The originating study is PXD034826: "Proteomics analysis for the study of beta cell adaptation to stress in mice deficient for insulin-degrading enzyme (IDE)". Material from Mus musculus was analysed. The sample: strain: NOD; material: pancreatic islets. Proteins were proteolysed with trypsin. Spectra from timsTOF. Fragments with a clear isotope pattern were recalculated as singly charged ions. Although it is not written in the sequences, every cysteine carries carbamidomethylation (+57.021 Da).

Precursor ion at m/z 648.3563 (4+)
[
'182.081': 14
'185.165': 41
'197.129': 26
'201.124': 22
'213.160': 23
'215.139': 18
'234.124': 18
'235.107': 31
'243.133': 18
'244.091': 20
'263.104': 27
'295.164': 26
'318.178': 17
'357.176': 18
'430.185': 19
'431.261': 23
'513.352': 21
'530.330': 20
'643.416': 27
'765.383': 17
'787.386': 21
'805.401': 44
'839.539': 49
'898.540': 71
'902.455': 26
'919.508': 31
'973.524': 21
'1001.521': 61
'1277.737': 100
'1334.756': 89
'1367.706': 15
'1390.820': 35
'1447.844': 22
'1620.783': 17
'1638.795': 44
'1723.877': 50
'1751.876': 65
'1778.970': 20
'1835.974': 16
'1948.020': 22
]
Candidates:
1. NELHNLLDKPQLQGIPVLVLGNK with a calcium ion in place of two protons (+37.947 Da); the site is not settled, 40%
Measured neutral mass: 2589.396 Da
Explained peaks: 1751.88 = b15 | 1723.88 = a15 | 839.54 = y8 | 1638.80 = b14 | 643.42 = y6 | 431.26 = y4 | 530.33 = y5 | 244.09 = b2 | 357.18 = b3 | 318.18 = y3 | 1620.78 = b14-18